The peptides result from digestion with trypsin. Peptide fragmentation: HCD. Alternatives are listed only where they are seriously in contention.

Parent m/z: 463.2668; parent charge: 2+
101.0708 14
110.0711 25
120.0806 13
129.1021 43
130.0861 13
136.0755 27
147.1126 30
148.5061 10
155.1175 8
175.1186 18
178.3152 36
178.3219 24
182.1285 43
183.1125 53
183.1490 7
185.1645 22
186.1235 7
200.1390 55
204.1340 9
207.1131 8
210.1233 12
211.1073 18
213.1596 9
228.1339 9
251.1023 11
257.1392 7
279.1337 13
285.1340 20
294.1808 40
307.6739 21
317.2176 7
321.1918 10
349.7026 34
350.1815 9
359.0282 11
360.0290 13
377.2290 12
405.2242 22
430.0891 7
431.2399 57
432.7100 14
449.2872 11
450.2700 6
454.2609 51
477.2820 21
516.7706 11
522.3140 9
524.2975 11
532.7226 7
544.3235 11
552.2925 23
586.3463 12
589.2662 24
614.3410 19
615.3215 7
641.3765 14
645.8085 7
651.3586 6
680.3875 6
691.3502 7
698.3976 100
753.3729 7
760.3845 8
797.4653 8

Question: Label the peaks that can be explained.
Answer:
147.1126,y(1) +K
294.1808,y(2) +F
431.2399,y(3) +H
544.3235,y(4) +I
641.3765,y(5) +P
321.1918,y(5)++
698.3976,y(6) +G
349.7026,y(6)++
797.4653,y(7) +V
228.1339,b(2) +QV
129.1021,y(1)-H2O
130.0861,y(1)-NH3
210.1233,b(2)-H2O
211.1073,b(2)-NH3
477.2820,b(5)-H2O
614.3410,b(6)-H2O
615.3215,b(6)-NH3
307.6739,b(6)-H2O++
101.0708,a(1)
200.1390,a(2)
454.2609,parent-H2O++
257.1392,int(HF-CO)
285.1340,int(HF)
405.2242,int(GPIH)
110.0711,immonium H
120.0806,immonium F

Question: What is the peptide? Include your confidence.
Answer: QVGPIHFK
Reliability: 99%
Could also be: none

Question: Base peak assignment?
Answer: The m/z 698.3976 peak is y(6), meaning the last 6 residues (GPIHFK), charge 1+.